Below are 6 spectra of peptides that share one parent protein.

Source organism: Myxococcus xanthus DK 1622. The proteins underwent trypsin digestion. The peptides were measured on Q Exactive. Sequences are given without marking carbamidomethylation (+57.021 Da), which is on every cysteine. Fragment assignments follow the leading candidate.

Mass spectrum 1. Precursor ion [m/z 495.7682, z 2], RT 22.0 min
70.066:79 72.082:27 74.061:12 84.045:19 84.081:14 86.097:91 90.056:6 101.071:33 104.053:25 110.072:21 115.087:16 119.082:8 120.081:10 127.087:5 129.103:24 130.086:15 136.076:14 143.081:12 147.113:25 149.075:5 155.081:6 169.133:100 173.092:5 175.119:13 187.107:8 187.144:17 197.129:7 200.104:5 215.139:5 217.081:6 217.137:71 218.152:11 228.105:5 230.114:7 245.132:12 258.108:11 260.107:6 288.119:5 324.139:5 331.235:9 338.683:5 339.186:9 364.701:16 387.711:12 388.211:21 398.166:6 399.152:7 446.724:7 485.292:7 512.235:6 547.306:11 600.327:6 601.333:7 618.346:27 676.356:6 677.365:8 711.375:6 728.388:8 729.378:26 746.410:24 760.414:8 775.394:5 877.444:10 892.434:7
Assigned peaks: {"imm T": 74.06, "imm Q-NH3": 84.05, "imm K-NH3": 84.08, "imm L/I": 86.10, "imm Q": 101.07, "imm M": 104.05, "y1-H2O": 129.10, "y1-NH3": 130.09, "y1": 147.11, "a2": 217.14, "y2": 218.15, "b2": 245.13, "ATD internal": 288.12, "y3": 331.24, "y7-H2O²⁺": 364.70, "y5": 547.31, "y6": 618.35, "y7-H2O": 728.39, "y7-NH3": 729.38, "y7": 746.41, "y8": 877.44}
Call: LMQATDLAK (very strong)

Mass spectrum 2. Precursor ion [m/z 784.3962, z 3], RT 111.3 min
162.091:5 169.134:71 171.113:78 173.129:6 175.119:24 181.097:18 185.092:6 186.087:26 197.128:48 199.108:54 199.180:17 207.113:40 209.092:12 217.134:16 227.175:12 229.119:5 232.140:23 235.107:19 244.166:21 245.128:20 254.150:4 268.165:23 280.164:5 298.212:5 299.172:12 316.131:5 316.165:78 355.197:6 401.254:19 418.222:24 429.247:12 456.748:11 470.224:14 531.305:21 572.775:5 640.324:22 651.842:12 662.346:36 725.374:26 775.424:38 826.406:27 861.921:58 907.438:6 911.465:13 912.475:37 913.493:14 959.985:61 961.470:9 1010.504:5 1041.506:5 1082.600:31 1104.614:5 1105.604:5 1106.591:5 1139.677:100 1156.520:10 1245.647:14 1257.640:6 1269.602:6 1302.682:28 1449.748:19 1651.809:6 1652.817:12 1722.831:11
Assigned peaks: {"PV-CO internal": 169.13, "VA internal": 171.11, "y1": 175.12, "PT-H2O internal": 181.10, "SP internal": 185.09, "PV internal": 197.13, "PT internal": 199.11, "a2": 207.11, "y2": 232.14, "b2": 235.11, "PVA internal": 268.17, "PVAS internal": 355.20, "y3": 418.22, "y7²⁺": 456.75, "PVASD internal": 470.22, "y4": 531.31, "y11²⁺": 651.84, "y5": 662.35, "y12²⁺": 725.37, "y6": 775.42, "y14²⁺": 826.41, "y15²⁺": 861.92, "y16²⁺": 911.47, "y7": 912.48, "y17²⁺": 959.99, "y18²⁺": 1010.50, "y9": 1082.60, "y10": 1245.65, "b12": 1269.60, "y11": 1302.68, "y12": 1449.75, "y14": 1651.81, "y15": 1722.83}
Call: FSPTPVASDFGYGLHLMLWGR (very strong)

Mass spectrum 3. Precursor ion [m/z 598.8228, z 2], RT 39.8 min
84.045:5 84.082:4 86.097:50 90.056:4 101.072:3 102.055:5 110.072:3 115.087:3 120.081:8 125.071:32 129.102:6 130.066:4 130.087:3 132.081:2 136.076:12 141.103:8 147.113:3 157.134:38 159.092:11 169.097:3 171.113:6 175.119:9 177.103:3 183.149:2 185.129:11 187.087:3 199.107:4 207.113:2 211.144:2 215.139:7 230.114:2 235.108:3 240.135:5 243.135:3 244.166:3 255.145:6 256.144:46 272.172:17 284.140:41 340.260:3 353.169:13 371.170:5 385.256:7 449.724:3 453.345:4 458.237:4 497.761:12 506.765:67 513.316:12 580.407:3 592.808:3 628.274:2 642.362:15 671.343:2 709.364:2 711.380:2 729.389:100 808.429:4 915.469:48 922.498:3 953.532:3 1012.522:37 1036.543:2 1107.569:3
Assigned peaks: {"imm E-H2O": 84.05, "imm L/I": 86.10, "imm Q": 101.07, "imm E": 102.06, "a2": 157.13, "imm W": 159.09, "y1": 175.12, "LP-CO internal": 183.15, "b2": 185.13, "LP internal": 211.14, "y2-NH3": 255.15, "PW-CO internal": 256.14, "y2": 272.17, "PW internal": 284.14, "PWS internal": 371.17, "y3": 385.26, "y7-NH3²⁺": 449.72, "y7²⁺": 458.24, "y8-H2O²⁺": 497.76, "y8²⁺": 506.77, "y4": 513.32, "PWSEQ internal": 628.27, "y5": 642.36, "y6-H2O": 711.38, "y6": 729.39, "y7": 915.47, "y8": 1012.52}
Call: ALPWSEQLPR (very strong)

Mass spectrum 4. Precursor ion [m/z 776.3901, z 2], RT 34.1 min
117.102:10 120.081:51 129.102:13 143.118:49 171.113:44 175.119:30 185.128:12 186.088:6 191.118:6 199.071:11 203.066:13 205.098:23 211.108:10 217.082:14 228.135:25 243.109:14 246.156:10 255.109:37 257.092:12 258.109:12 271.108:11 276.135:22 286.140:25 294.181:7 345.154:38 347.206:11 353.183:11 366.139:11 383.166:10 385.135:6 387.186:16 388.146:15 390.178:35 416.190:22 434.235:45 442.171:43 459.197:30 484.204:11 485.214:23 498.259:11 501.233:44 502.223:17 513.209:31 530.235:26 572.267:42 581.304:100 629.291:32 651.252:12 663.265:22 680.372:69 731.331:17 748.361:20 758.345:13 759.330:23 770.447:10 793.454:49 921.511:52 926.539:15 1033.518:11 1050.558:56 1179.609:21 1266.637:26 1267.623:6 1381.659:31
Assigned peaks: {"imm F": 120.08, "a2": 143.12, "b2": 171.11, "y1": 175.12, "SE-H2O internal": 199.07, "DS internal": 203.07, "SE internal": 217.08, "y2": 246.16, "EQ internal": 258.11, "b3": 286.14, "y3": 347.21, "y4": 434.24, "b5-H2O": 484.20, "y5": 581.30, "y6": 680.37, "y7": 793.45, "y8": 921.51, "y9-NH3": 1033.52, "y9": 1050.56, "y10": 1179.61, "y11": 1266.64, "y12": 1381.66}
Call: VADSEEQLVFSTAR (very strong)

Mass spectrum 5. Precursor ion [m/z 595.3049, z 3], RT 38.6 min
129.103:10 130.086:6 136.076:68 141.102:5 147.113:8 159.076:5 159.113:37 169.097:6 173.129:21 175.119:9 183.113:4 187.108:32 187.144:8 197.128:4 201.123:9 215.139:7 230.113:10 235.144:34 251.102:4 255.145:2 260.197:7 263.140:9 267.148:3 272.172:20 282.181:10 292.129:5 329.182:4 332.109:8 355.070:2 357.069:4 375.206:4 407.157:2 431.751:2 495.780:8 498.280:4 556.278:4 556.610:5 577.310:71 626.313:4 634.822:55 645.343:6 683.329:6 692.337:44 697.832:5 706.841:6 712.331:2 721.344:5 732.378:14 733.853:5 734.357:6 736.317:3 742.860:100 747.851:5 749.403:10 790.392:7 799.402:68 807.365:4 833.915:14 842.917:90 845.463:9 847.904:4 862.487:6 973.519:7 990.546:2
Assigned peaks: {"imm Y": 136.08, "a2": 159.11, "b2-H2O": 169.10, "SL-CO internal": 173.13, "y1": 175.12, "SL-H2O internal": 183.11, "b2": 187.11, "LT-CO internal": 187.14, "LT-H2O internal": 197.13, "SL internal": 201.12, "LT internal": 215.14, "y2-NH3": 255.15, "y2": 272.17, "b3-H2O": 282.18, "YQ internal": 292.13, "QLS internal": 329.18, "TDD internal": 332.11, "y6²⁺": 375.21, "DYQ internal": 407.16, "y7²⁺": 431.75, "y8²⁺": 495.78, "y4-NH3": 498.28, "y9²⁺": 577.31, "y10-NH3²⁺": 626.31, "y10²⁺": 634.82, "y5-NH3": 645.34, "y11-H2O²⁺": 683.33, "y11²⁺": 692.34, "y6-NH3": 732.38, "y12-H2O²⁺": 733.85, "y12-H2O²⁺ isotope": 734.36, "y12²⁺": 742.86, "y6": 749.40, "y13-H2O²⁺": 790.39, "y13²⁺": 799.40, "y14-H2O²⁺": 833.92, "y14²⁺": 842.92, "y7-NH3": 845.46, "y7": 862.49, "y8-NH3": 973.52, "y8": 990.55}
Call: VSLTDDYQLSFSRPR (very strong)

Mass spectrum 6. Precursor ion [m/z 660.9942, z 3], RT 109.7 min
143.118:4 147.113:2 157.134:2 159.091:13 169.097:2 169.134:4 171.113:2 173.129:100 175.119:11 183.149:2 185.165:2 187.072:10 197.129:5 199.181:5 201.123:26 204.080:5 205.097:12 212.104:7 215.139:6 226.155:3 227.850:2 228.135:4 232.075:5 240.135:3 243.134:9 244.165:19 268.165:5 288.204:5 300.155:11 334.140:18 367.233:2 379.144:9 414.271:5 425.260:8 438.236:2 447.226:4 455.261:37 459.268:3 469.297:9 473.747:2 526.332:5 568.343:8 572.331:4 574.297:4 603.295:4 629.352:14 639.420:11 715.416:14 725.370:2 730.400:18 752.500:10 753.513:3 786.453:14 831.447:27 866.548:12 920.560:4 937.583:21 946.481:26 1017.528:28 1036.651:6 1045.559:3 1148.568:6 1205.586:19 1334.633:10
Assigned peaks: {"imm W": 159.09, "a2": 173.13, "y1": 175.12, "GE internal": 187.07, "b2": 201.12, "FG internal": 205.10, "EL-CO internal": 215.14, "EL internal": 243.13, "y2": 288.20, "GEL internal": 300.16, "FGE internal": 334.14, "y3": 425.26, "FGEL internal": 447.23, "y4": 572.33, "y10²⁺": 603.30, "y5": 629.35, "y6": 730.40, "y7": 831.45, "y8": 1017.53, "y9": 1148.57, "y10": 1205.59, "y11": 1334.63}
Call: TVFGELEGMWTTGFHLR (very strong)

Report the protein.
Uncharacterized protein (MXAN_3953, Q1D5E0).

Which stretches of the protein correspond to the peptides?
LMQATDLAK (233-241), VSLTDDYQLSFSRPR (298-312), FSPTPVASDFGYGLHLMLWGR (575-595), ALPWSEQLPR (673-682), TVFGELEGMWTTGFHLR (795-811), VADSEEQLVFSTAR (839-852).

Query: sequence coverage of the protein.
That is 86 of 857 residues, so 10%.